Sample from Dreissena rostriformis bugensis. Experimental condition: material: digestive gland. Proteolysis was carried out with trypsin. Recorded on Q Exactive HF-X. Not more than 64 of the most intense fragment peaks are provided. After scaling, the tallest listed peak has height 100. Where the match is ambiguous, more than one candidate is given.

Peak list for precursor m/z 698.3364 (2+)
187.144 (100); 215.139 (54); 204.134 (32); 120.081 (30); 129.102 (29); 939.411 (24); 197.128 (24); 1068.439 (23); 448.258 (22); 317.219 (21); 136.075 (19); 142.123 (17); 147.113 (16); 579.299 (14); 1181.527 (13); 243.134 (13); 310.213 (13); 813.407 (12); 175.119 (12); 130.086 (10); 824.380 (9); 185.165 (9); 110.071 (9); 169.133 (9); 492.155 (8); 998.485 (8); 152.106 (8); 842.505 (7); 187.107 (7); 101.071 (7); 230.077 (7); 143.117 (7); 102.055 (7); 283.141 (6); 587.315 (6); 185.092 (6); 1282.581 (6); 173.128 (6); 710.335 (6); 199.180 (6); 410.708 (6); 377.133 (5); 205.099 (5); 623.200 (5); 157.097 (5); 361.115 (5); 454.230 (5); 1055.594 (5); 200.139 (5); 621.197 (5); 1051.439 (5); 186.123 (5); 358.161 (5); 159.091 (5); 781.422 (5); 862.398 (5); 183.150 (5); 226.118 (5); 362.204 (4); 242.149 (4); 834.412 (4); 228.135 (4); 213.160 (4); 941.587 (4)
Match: LTLEDNMMMLGK
Estimated confidence: almost certain, 99%
Modified residues: none
Precursor error: -1.8 ppm
Explained intensity: 63%
Bonds covered: 11 of 11
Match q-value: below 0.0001
Observed mass: 1394.658 Da
Residues whose order the peaks leave open: none
Marked peaks:
102.055 immonium E
129.102 y1-H2O
130.086 y1-NH3
147.113 y1
186.123 y2-H2O
187.107 y2-NH3
187.144 a2
197.128 b2-H2O
204.134 y2
215.139 b2
230.077 int(DN)
243.134 int(LE)
310.213 b3-H2O
317.219 y3
358.161 int(LED)
361.115 int(DNM)
377.133 int(NMM)
448.258 y4
492.155 int(DNMM)
579.299 y5
710.335 y6
824.380 y7
939.411 y8
1068.439 y9
1181.527 y10
1282.581 y11